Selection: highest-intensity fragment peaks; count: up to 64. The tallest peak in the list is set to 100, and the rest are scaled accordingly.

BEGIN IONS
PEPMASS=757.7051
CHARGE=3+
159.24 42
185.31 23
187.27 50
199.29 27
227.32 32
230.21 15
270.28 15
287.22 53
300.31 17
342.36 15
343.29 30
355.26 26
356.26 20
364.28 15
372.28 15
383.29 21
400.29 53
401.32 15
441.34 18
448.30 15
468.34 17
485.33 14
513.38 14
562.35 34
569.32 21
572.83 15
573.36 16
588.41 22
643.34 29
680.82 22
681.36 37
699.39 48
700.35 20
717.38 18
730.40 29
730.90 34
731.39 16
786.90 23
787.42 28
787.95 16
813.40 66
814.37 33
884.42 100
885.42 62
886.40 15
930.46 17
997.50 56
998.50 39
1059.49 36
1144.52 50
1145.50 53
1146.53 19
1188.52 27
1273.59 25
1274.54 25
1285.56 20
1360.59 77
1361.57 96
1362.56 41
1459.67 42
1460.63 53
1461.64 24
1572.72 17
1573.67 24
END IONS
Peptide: DALGNDIIVSEFLANHNSGER (0.99)
Modified residues: none
Precursor error: +0.3 ppm
Bond coverage: 10 of 20
From protein: Cytochrome b6-f complex iron-sulfur subunit (petC, Q114L6)
Position in protein: 58-78
Taxon: Trichodesmium erythraeum
Observed mass: 2270.093 Da
Order not shown by the fragments: D1-L3, G4-I8, N15-H16, S18-R21
Assignments: 159.24 is a2 | 300.31 is b3 | 343.29 is y3-18 | 448.30 is y4 | 562.35 is y5 | 569.32 is b6-17 | 572.83 is y10^2+ | 680.82 is y12^2+ | 699.39 is y6 or b7 | 786.90 is y14^2+ or b15^2+ | 813.40 is y7 | 814.37 is y7 13C | 884.42 is y8 | 885.42 is y8 13C | 997.50 is y9 | 1144.52 is y10 | 1273.59 is y11 | 1274.54 is y11 13C | 1360.59 is y12 | 1459.67 is y13 | 1572.72 is y14 or b15

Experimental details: The sample is from Trichodesmium erythraeum IMS101. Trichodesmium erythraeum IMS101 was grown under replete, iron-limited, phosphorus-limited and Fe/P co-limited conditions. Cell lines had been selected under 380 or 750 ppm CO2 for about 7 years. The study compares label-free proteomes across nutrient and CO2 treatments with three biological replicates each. Sample conditions: strain: IMS101. The digesting enzyme was trypsin. Spectra were acquired on Orbitrap Fusion. Low-resolution MS/MS; allow 0.5 m/z on fragment masses.